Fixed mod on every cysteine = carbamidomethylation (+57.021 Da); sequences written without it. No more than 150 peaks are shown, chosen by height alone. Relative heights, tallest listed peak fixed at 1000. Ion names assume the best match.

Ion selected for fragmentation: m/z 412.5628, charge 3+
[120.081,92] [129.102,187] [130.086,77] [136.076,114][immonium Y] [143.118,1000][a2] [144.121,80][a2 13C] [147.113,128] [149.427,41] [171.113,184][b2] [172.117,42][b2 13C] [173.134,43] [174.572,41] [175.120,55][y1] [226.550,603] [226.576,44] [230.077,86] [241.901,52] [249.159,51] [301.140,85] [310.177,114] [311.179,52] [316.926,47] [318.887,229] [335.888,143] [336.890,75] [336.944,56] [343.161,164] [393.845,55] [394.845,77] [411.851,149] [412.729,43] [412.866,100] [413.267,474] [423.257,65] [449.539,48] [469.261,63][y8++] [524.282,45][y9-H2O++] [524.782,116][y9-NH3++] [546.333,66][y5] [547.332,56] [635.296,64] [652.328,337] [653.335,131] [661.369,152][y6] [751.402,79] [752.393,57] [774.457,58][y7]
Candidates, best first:
1. AVQYLDSGKVR [firm, 99%]
Chemical formula: C54H90N16O17
Precursor error: -0.3 ppm
Explained intensity: 32%
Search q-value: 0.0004
Neutral mass: 1234.667 Da
Residues whose order the peaks leave open: A1-V2, S7-V10

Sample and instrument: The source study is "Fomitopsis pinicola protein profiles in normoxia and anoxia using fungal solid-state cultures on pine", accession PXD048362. Sample: Fomitopsis pinicola. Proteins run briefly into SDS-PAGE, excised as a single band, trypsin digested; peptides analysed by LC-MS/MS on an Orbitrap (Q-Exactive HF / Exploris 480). Protease used: trypsin. Acquired on Orbitrap Exploris 480.